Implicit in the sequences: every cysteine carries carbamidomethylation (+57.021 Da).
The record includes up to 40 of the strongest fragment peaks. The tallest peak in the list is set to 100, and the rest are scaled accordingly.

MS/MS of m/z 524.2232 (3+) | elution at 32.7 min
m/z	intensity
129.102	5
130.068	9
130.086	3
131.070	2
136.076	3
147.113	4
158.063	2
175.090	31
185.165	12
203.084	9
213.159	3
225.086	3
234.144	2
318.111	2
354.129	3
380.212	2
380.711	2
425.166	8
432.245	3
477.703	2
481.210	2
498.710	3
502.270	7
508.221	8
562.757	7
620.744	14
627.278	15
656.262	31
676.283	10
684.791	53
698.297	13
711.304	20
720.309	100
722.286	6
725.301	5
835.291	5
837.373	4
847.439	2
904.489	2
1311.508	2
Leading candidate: no peptide assigned
Observed mass: 1569.648 Da

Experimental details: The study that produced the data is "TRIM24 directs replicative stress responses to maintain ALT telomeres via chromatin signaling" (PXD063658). Species sampled: Homo sapiens. The study develops BLOCK-ID, a proximity-biotinylation proteomic method to identify proteins at stressed replication forks, and uses BioID of TRIM24 to study its role in ALT telomere maintenance in human cells. Biotinylated proteins are captured on streptavidin beads and identified by LC-MS/MS. Conditions of this sample: material: cells; extract: streptavidin pull-down of biotinylated proteins. The digesting enzyme was trypsin. Mass spectrometer: Orbitrap Fusion Lumos. Fragmentation method: HCD.